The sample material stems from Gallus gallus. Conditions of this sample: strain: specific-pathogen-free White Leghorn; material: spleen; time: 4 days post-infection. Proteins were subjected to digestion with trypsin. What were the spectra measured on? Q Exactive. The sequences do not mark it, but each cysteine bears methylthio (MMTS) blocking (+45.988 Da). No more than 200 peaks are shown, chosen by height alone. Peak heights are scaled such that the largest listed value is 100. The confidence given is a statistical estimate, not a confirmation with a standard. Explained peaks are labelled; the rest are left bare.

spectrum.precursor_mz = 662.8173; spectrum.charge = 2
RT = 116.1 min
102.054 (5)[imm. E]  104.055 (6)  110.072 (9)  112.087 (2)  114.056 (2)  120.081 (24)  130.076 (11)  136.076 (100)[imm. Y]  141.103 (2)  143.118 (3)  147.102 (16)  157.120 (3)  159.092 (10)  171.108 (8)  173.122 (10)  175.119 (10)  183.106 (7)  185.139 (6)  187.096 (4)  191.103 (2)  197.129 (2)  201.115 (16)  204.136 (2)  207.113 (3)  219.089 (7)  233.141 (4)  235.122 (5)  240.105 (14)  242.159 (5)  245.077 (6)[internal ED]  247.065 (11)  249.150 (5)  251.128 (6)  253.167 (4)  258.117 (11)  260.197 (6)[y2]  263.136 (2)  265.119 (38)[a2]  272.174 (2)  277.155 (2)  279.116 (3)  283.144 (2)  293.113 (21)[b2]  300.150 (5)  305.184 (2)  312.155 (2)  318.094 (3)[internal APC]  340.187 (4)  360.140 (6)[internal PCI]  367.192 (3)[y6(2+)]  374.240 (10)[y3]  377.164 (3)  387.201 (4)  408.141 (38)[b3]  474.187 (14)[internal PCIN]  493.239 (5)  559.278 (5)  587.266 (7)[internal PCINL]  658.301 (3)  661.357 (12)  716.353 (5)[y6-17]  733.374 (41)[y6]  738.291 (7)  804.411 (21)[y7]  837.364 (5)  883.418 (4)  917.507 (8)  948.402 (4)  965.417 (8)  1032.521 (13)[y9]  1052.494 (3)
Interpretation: YEDIAPCINLK [99%]
Elemental formula: C58H93N13O18S2 | Calculated monoisotopic mass: 1323.6203 Da | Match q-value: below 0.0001 | Source protein: Tripeptidyl-peptidase 2 (TPP2, A0A1D5P774) | Residues the ladder does not order: Y1-E2, P6-I8, L10-K11